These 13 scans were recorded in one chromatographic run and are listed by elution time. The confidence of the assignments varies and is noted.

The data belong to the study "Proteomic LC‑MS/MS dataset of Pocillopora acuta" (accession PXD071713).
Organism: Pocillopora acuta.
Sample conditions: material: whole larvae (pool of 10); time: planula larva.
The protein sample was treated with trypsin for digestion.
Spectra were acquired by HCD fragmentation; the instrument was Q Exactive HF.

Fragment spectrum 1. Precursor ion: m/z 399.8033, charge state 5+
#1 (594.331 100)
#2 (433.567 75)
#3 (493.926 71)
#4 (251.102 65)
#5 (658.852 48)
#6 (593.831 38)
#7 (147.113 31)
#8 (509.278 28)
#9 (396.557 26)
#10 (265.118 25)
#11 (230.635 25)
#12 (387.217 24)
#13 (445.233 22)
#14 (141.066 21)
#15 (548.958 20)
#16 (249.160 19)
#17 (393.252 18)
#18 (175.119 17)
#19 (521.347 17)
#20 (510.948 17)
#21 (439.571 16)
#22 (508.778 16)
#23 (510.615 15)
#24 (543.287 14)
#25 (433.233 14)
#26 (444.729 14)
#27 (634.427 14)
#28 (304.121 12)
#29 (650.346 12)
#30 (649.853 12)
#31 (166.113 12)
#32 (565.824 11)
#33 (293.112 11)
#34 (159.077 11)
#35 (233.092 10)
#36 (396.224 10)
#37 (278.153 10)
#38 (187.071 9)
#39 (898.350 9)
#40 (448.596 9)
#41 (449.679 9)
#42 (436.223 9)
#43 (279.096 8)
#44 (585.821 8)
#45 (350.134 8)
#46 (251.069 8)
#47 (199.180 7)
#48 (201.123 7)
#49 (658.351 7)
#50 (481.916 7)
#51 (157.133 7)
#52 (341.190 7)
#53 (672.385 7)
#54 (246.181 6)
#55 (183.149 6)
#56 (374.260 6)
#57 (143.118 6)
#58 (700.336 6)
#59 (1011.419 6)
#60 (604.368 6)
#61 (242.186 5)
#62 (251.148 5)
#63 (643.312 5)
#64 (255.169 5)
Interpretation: ADYDGEHKSEDIIKFVK as its M+1 isotope
Probability correct: 99%
Modifications: none
Chemical formula: C89H136N22O30
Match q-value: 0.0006
Assignments: 147.113: y1, 159.077: a2, 187.071: b2, 246.181: y2, 350.134: b3, 374.260: y6^2, 393.252: y3, 448.596: y11^3, 510.615: y13^3, 510.948: y13^3 13C, 521.347: y4, 548.958: y14^3, 634.427: y5, 672.385: y11^2

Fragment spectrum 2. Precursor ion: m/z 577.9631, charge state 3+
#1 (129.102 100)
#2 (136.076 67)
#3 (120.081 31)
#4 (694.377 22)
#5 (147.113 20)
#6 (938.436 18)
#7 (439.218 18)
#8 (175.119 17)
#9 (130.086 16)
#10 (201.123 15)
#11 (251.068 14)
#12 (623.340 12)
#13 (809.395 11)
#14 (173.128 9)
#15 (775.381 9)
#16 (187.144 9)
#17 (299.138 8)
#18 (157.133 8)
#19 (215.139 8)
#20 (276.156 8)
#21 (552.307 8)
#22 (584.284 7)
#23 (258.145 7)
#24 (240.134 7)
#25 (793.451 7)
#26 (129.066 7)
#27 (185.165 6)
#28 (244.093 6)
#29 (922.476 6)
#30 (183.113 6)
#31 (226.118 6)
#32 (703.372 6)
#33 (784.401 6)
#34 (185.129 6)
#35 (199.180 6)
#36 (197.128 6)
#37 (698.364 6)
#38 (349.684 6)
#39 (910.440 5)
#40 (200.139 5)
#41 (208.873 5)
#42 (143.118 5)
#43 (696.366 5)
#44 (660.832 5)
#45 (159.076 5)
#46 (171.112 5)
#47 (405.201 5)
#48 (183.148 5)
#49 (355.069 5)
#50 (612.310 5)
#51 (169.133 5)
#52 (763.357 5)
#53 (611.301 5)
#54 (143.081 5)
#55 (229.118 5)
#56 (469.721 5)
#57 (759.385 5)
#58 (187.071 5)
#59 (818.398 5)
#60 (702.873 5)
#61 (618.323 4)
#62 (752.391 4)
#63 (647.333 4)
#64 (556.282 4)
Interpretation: YYRTPQEVAAIYEK as its M+1 isotope
Probability correct: 99%
Modifications: none
Chemical formula: C80H119N19O24
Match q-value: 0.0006
Assignments: 129.102: y1-H2O, 130.086: y1-NH3, 136.076: imm. Y, 147.113: y1, 258.145: y2-H2O, 276.156: y2, 299.138: a2, 405.201: b6^2, 439.218: y3, 469.721: b7^2, 552.307: y4, 584.284: b4, 623.340: y5, 694.377: y6, 702.873: y12^2, 703.372: y12^2 13C, 784.401: y13^2, 793.451: y7, 809.395: b6, 910.440: a7, 922.476: y8, 938.436: b7

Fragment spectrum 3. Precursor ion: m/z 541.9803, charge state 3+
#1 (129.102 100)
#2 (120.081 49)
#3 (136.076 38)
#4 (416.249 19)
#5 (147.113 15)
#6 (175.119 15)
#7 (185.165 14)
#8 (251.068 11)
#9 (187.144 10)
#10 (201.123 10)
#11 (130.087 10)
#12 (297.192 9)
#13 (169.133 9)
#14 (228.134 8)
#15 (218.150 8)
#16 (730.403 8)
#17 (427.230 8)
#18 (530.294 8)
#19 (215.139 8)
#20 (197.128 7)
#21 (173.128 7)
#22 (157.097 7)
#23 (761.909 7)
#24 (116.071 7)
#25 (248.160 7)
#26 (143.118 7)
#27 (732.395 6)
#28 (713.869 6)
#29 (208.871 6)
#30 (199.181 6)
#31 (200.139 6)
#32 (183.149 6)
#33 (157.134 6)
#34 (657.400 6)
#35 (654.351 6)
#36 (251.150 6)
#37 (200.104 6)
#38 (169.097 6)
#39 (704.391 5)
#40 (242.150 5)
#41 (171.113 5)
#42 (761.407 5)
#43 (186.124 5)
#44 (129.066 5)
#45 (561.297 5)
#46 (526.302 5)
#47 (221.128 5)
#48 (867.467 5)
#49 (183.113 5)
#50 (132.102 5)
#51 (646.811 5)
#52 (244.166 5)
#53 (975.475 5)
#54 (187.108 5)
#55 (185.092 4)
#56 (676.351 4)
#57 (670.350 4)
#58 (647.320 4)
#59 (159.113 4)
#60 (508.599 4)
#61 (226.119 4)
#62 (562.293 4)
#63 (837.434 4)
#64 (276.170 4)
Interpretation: VQAQVQAQLGAIPAKT as its M+1 isotope
Probability correct: 85%
Modifications: none
Chemical formula: C71H123N21O22
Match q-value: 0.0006
Assignments: 116.071: y2-NH3^2, 200.139: a2, 228.134: b2, 248.160: y2, 416.249: y4, 427.230: b4, 526.302: b5, 654.351: b6

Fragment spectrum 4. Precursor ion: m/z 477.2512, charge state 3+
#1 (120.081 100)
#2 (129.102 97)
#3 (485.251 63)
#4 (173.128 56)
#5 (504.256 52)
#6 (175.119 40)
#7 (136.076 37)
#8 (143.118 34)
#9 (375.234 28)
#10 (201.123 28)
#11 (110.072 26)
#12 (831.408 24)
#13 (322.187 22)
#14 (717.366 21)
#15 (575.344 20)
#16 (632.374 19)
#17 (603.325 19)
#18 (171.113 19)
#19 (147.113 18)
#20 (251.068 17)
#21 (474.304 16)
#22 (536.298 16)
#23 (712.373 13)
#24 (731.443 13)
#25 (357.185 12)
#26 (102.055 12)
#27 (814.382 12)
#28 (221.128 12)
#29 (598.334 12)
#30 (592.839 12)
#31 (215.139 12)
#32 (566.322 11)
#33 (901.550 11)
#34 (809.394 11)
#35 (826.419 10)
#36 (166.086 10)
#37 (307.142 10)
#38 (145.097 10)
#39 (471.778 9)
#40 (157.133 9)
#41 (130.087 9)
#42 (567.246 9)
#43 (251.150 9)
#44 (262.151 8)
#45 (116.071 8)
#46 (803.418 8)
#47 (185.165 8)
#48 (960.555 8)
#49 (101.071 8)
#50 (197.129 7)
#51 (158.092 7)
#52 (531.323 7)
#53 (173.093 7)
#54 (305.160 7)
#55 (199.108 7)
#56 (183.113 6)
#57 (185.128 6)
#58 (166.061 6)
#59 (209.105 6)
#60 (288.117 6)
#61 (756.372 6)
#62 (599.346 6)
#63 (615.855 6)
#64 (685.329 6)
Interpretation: REAFVNNIYFR as its M+1 isotope
Probability correct: 99%
Modifications: none
Chemical formula: C66H97N19O17
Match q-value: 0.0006
Assignments: 102.055: imm. E, 120.081: imm. F, 136.076: imm. Y, 158.092: y1-NH3, 175.119: y1, 305.160: y2-NH3, 322.187: y2, 357.185: b3, 485.251: y3, 504.256: b4, 598.334: y4, 603.325: b5, 712.373: y5, 717.366: b6, 803.418: a7, 809.394: y6-NH3, 814.382: b7-NH3, 826.419: y6, 831.408: b7

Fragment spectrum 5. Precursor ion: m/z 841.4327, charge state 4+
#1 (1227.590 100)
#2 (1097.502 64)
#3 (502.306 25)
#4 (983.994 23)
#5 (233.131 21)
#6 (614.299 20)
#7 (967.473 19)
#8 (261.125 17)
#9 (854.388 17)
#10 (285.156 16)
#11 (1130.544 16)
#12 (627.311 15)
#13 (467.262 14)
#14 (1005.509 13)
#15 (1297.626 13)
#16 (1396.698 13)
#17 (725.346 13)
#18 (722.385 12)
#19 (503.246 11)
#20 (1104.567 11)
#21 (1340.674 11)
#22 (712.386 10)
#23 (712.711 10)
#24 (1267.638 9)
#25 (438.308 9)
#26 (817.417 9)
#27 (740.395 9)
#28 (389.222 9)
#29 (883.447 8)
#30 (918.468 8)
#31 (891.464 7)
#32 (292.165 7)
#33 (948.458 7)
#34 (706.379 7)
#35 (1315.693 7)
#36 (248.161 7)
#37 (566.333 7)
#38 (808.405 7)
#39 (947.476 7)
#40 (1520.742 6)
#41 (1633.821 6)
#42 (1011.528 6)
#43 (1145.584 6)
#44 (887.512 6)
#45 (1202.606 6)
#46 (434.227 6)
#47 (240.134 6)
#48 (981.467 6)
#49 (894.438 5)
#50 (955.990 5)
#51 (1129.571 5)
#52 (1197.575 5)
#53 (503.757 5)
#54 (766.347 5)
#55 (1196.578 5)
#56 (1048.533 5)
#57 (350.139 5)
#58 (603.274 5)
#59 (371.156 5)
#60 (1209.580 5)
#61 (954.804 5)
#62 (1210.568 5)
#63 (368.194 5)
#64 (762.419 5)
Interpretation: M[Oxidation]LKIPYENVYKPGTDQKLPYIEYQGETK as its M+1 isotope
Probability correct: 99%
Modifications: oxidation on M1
Chemical formula: C154H237N35O47S
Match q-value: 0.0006
Assignments: 233.131: a2, 248.161: y2, 261.125: b2, 292.165: YK internal, 371.156: PGTD internal, 389.222: b3, 434.227: y4, 438.308: b4-CH4SO, 502.306: b4, 603.274: PYENV internal, 614.299: y10^2, 627.311: PGTDQK internal, 712.386: b18^3, 725.346: y6, 762.419: b6, 817.417: b14-NH3^2, 854.388: y7, 883.447: b15^2, 891.464: b7, 947.476: b16^2, 967.473: y8, 983.994: y17^2, 1005.509: b8, 1011.528: b17^2, 1104.567: b9, 1129.571: y19^2, 1130.544: y9, 1209.580: y10-H2O, 1210.568: y10-NH3, 1227.590: y10, 1267.638: b10, 1340.674: y11, 1633.821: b14-NH3

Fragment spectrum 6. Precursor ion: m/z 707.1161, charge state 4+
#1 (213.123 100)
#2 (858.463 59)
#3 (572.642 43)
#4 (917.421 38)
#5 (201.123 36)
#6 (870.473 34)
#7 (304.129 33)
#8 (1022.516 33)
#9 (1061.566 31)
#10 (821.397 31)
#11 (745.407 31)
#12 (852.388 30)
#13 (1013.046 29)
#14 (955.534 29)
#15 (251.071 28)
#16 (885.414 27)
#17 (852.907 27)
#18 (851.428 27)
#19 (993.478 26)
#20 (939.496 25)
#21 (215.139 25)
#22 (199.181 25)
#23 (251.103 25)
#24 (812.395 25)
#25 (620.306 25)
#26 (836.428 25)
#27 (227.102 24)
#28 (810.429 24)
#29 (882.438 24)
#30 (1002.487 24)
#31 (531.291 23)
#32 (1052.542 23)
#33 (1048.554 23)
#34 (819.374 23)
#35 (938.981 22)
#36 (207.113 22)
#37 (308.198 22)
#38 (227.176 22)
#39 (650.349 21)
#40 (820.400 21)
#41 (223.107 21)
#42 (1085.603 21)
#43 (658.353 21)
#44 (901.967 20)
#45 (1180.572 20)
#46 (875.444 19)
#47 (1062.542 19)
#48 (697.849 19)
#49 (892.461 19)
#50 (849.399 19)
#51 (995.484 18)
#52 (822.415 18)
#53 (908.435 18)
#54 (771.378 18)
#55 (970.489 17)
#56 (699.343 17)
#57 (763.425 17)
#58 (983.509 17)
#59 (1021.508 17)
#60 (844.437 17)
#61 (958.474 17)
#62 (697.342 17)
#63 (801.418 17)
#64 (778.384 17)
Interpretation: VTYKGTIEESPEEFKFNVHNILTK as its M+2 isotope
Probability correct: 85%
Modifications: none
Chemical formula: C129H199N31O40
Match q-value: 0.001
Assignments: 201.123: b2, 531.291: b5-H2O, 572.642: y14^3, 650.349: b6, 745.407: y12^2, 763.425: b7, 801.418: y13-NH3^2, 858.463: y14^2, 875.444: b8-NH3, 892.461: b8, 901.967: y15^2, 1021.508: b9, 1022.516: y17-NH3^2, 1085.603: y9

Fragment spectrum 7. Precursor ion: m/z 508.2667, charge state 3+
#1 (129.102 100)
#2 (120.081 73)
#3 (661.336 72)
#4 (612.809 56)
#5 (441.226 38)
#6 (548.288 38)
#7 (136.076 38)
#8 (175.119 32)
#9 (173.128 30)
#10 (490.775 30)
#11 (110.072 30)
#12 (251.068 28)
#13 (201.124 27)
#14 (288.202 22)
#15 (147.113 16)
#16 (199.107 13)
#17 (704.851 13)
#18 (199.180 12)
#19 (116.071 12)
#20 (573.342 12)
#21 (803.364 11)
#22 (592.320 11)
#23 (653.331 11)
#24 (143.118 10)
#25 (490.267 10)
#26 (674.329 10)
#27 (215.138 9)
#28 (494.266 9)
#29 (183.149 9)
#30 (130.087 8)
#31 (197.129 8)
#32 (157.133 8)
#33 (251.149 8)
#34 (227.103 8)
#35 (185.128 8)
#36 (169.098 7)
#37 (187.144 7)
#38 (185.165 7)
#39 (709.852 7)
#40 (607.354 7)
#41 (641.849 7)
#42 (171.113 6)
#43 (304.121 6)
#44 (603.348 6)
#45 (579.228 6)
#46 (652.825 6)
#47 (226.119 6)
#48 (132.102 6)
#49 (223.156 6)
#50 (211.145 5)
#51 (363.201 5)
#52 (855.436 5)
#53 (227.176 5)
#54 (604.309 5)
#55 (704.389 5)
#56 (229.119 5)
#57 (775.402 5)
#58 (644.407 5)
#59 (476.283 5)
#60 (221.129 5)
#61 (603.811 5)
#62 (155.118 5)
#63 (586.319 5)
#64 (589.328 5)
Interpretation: LSPEDFNLRQFR as its M+1 isotope
Probability correct: 99%
Modifications: none
Chemical formula: C68H104N20O20
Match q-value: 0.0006
Assignments: 120.081: imm. F, 173.128: a2, 175.119: y1, 199.107: PE-CO internal, 201.124: b2, 227.103: PE internal, 441.226: y10^3, 490.775: y7^2, 548.288: y8^2, 612.809: y9^2, 652.825: y10-NH3^2, 653.331: y10-NH3^2 13C, 661.336: y10^2, 704.851: y11^2, 803.364: b7

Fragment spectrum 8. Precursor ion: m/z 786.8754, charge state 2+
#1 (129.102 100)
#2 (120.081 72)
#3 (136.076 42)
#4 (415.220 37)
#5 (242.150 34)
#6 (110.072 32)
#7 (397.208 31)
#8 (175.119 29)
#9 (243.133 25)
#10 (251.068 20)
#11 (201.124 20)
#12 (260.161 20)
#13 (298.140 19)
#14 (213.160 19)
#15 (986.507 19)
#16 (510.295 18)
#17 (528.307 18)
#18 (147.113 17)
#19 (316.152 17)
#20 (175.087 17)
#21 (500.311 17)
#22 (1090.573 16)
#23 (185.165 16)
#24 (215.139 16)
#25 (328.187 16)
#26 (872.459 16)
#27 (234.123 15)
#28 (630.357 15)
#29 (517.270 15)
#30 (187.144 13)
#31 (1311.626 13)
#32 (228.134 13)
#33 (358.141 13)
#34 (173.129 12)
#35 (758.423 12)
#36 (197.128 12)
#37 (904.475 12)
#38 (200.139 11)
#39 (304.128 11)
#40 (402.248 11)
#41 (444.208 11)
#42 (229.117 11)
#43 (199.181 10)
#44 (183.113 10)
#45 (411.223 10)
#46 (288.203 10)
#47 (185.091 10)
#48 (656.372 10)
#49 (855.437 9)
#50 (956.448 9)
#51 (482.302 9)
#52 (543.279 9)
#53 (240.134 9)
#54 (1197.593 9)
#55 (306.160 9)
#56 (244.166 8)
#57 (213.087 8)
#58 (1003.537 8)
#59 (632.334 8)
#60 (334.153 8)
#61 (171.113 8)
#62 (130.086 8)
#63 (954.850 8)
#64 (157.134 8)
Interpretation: unidentified

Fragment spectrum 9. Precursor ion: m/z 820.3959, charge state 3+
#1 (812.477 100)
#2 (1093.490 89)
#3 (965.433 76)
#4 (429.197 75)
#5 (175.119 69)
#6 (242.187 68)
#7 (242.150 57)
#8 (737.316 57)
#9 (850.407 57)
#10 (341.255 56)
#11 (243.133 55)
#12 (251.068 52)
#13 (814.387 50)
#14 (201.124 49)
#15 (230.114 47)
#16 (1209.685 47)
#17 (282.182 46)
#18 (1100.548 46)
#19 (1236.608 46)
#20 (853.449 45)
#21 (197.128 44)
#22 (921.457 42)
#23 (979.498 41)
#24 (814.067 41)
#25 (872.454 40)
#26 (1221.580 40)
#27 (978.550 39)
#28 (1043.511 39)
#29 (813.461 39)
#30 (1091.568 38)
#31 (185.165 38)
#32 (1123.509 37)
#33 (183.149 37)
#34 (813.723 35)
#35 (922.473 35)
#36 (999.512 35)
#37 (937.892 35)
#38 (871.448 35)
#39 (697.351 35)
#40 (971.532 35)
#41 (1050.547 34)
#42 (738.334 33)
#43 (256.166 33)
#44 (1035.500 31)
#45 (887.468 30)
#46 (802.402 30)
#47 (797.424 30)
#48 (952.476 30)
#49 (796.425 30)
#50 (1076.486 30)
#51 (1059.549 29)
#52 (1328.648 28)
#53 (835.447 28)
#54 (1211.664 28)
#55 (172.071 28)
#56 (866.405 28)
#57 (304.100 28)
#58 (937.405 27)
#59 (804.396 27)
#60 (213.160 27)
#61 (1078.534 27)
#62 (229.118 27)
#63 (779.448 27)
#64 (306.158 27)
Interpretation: NGSLEDHIEQLKQDLSQSEMR as its M+2 isotope
Probability correct: 99%
Modifications: none
Chemical formula: C100H165N31O39S
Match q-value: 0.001
Assignments: 172.071: b2, 175.119: y1, 306.158: y2, 737.316: y6, 804.396: b14^2, 813.723: p-H2O^3, 814.067: p-NH3^3, 850.407: y7, 866.405: b8, 921.457: y15^2, 965.433: y8, 1043.511: y17^2, 1076.486: y9-NH3, 1093.490: y9, 1123.509: b10, 1221.580: y10, 1236.608: b11

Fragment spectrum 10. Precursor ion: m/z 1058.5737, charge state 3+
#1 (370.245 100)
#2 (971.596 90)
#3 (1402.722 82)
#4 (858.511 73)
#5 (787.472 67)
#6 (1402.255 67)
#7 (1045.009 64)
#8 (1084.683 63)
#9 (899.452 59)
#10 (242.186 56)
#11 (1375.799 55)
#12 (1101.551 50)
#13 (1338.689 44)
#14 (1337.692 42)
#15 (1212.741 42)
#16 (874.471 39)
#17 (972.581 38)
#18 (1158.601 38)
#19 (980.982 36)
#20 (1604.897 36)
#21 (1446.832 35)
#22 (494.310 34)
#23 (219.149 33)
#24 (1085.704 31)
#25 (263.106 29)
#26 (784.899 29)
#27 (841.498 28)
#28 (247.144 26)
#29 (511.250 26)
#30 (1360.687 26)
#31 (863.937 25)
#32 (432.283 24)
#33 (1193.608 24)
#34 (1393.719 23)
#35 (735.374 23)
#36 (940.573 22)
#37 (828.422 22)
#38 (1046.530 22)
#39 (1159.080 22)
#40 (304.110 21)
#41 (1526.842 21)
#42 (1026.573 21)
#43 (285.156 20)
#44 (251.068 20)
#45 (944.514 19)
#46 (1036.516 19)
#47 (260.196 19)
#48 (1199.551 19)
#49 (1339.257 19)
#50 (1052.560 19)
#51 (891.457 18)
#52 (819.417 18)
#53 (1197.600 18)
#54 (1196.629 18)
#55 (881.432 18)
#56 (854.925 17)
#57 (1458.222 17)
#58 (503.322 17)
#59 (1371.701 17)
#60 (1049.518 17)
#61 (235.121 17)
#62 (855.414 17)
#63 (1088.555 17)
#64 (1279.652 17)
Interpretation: LKQPWKSEFTDHASAAYQILAGNLATAIK as its M+1 isotope
Probability correct: 90%
Modifications: none
Chemical formula: C145H226N38O42
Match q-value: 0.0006
Assignments: 242.186: b2, 260.196: y2, 285.156: GNL internal, 370.245: b3, 432.283: y4, 503.322: y5, 784.899: b13^2, 787.472: y8, 819.417: b14-H2O^2, 828.422: b14^2, 854.925: b15-H2O^2, 855.414: b15-NH3^2, 858.511: y9, 863.937: b15^2, 899.452: b16^2, 971.596: y10, 980.982: b17^2, 1036.516: b18-NH3^2, 1045.009: b18^2, 1052.560: p-NH3^3, 1084.683: y11, 1088.555: y21^2, 1101.551: b19^2, 1193.608: b21^2, 1196.629: y23^2, 1212.741: y12, 1360.687: b11, 1375.799: y13, 1393.719: y26-NH3^2, 1446.832: y14, 1604.897: y16

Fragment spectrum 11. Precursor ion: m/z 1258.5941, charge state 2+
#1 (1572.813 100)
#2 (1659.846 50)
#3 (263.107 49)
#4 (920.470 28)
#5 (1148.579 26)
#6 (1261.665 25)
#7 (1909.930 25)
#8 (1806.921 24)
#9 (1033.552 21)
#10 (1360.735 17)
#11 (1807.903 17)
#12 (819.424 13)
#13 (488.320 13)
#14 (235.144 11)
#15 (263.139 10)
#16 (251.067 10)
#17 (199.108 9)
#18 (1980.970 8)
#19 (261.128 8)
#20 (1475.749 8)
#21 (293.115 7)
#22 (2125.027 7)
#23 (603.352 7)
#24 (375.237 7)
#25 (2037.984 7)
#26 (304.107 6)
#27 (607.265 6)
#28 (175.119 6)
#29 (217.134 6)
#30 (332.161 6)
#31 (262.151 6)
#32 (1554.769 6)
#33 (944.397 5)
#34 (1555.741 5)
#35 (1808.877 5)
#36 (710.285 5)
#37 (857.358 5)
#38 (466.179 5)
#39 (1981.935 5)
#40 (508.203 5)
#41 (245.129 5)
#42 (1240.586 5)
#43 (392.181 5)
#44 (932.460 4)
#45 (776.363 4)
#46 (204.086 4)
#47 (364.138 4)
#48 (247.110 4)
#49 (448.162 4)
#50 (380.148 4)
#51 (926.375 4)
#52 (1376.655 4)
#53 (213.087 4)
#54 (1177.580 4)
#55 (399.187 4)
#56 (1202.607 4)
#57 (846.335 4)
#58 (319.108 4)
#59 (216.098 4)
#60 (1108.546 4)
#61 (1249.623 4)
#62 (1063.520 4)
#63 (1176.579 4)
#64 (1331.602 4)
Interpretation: VYESGACFSPDVLDITSEDILSR
Probability correct: 90%
Assignments: 175.119: y1, 213.087: PD internal, 216.098: SGA internal, 235.144: a2, 245.129: b2-H2O, 262.151: y2, 263.139: b2, 293.115: YE internal, 319.108: SGAC internal, 332.161: FSP internal, 375.237: y3, 380.148: YES internal, 392.181: b3, 399.187: SPDV internal, 488.320: y4, 603.352: y5, 607.265: b6, 710.285: b7, 819.424: y7, 857.358: b8, 920.470: y8, 926.375: b9-H2O, 944.397: b9, 1033.552: y9, 1148.579: y10, 1261.665: y11, 1360.735: y12, 1475.749: y13, 1572.813: y14, 1659.846: y15, 1806.921: y16, 1909.930: y17, 1980.970: y18, 2037.984: y19, 2125.027: y20

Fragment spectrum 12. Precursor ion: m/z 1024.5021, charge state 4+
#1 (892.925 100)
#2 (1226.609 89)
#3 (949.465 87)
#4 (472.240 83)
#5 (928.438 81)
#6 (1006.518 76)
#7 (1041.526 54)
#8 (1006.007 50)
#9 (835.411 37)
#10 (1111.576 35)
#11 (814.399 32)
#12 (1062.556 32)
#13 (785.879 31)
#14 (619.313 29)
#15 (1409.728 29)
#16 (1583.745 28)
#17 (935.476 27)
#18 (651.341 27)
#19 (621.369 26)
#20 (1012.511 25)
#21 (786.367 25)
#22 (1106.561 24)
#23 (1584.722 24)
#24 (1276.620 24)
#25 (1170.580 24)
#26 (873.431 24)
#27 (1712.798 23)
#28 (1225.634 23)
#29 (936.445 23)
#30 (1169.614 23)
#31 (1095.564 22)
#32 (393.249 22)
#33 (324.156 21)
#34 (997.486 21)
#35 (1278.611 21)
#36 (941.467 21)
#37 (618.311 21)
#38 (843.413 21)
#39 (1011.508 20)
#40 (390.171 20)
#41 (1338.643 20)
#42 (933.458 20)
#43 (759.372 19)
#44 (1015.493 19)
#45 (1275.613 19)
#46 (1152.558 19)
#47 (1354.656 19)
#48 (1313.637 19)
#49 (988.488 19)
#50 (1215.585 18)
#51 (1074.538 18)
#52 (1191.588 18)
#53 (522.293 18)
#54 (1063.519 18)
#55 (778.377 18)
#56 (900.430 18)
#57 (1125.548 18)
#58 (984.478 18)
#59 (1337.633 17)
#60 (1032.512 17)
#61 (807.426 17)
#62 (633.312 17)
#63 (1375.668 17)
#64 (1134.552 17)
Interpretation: HVLTGLGEKM[Oxidation]TEEEVDLLLSGLEDNQGQINYEEFVK as its M+2 isotope
Probability correct: 50%
Other contenders: HVLTGLGEKM[Oxidation]TEEEVDLLLSGLEDN[Deamidated]QGQINYEEFVK as its M+1 isotope, probability 45%
Either deamidation, or the instrument picked a heavier isotope.
Assignments (top candidate): 393.249: y3, 522.293: y4, 621.369: b6, 633.312: b17^3, 651.341: y5, 785.879: b14^2, 807.426: b8, 814.399: y6, 835.411: b15^2, 892.925: b16^2, 928.438: y7, 949.465: b17^2, 997.486: b18-NH3^2, 1006.007: b18^2, 1006.518: b18^2 13C, 1041.526: y8, 1062.556: b19^2, 1125.548: b21-H2O^2, 1152.558: y9-NH3, 1226.609: y10, 1337.633: y11-NH3, 1338.643: y11-NH3 13C, 1354.656: y11, 1583.745: y13, 1712.798: y14

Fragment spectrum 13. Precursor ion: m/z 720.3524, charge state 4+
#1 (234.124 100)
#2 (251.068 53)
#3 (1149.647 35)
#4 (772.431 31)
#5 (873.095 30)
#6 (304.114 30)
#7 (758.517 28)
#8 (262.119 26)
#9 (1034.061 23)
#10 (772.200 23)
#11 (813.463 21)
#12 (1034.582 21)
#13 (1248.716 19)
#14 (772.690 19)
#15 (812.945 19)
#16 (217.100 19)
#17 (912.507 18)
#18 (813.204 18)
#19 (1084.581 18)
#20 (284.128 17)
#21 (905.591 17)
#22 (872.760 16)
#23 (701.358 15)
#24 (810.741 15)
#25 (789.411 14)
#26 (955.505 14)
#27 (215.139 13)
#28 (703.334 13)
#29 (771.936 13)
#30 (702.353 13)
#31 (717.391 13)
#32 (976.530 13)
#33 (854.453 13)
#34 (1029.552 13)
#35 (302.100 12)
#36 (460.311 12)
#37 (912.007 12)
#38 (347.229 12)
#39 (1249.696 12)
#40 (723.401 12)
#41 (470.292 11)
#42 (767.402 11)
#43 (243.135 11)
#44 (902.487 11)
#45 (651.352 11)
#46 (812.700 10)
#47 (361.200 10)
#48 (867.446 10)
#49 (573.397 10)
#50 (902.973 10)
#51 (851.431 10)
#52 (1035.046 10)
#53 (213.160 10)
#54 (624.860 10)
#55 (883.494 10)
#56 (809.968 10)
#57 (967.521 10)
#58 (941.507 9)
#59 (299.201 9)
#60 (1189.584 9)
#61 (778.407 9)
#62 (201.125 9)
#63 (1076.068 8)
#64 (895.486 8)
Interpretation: NFGEDM[Oxidation]TDEGFKELVDEFGKILSLK as its M+1 isotope
Probability correct: 99%
Modifications: oxidation on M6
Chemical formula: C128H197N29O44S
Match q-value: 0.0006
Assignments: 234.124: a2, 262.119: b2, 302.100: GED internal, 347.229: y3, 460.311: y4, 573.397: y5, 624.860: y11^2, 651.352: y17^3, 723.401: y19^3, 758.517: y7, 809.968: y14^2, 810.741: y21^3, 872.760: y23^3, 873.095: y23^3 13C, 883.494: y15^2, 905.591: y8, 912.007: y16^2, 912.507: y16^2 13C, 967.521: y17-H2O^2, 976.530: y17^2, 1034.061: y18^2, 1076.068: y19-NH3^2, 1084.581: y19^2, 1149.647: y10, 1248.716: y11